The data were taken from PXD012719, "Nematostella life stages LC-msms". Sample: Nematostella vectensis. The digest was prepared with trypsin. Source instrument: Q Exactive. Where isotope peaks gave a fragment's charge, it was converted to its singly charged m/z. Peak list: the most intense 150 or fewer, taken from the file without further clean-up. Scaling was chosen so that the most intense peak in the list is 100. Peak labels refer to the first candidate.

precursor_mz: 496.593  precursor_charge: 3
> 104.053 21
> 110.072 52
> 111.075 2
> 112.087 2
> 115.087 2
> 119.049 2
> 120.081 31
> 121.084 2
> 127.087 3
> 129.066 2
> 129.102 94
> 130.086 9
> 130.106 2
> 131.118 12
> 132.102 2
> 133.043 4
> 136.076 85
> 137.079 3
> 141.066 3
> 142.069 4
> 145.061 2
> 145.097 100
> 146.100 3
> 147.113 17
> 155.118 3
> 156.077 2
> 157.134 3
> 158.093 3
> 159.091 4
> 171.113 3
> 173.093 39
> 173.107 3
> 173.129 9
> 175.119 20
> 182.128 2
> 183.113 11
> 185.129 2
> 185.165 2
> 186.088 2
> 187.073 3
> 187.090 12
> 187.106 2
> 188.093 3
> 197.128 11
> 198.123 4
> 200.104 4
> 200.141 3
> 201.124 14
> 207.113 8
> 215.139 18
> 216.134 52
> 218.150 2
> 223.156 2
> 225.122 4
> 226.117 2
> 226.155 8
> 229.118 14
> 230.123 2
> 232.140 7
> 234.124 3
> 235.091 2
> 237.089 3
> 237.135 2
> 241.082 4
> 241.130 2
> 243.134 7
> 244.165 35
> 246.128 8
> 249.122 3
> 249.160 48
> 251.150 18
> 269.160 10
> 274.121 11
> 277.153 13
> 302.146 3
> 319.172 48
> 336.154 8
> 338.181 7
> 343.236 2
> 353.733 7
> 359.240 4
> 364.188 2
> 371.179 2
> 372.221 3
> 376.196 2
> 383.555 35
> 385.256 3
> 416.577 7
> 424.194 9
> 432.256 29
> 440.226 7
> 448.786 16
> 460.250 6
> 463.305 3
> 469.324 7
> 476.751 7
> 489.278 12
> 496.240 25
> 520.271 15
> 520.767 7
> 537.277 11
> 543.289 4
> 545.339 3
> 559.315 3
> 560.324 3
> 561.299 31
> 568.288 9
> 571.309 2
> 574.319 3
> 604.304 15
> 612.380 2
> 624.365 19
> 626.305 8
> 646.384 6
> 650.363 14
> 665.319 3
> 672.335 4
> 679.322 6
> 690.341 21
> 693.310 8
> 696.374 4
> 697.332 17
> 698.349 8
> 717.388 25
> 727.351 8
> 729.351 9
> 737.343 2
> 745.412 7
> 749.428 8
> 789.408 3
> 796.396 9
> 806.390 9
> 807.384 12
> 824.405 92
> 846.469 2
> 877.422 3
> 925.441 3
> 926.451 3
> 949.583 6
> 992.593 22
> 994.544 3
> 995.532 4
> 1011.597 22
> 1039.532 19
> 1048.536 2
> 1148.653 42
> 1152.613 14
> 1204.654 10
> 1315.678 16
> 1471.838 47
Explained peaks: Imm-H = 110.07, Imm-H iso1 = 111.08, y1 = 132.10, Imm-Y = 136.08, Imm-Y iso1 = 137.08, a2 = 145.10, a2 iso1 = 146.10, Imm-W = 159.09, b2 = 173.09, y2-H2O = 251.15, y2 = 269.16, b3 = 336.15, internal YIS = 364.19, y4 = 440.23, y8²⁺ = 476.75, y9²⁺ = 520.27, y5 = 626.31, internal PTWGNH = 693.31, y6 = 727.35, y7-H2O = 806.39, y7-NH3 = 807.38, y7 = 824.41, y9 = 1039.53, b9 = 1048.54, y10 = 1152.61, y11 = 1315.68
Leading candidate: TAYISKPTWGNHL [0.99]
Cleavages seen: 10 of 12
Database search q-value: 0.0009
Species: Nematostella vectensis
Neutral mass: 1486.757 Da
Specificity: one end was not made by the enzyme
Residues whose order the peaks leave open: T1-A2, G10-N11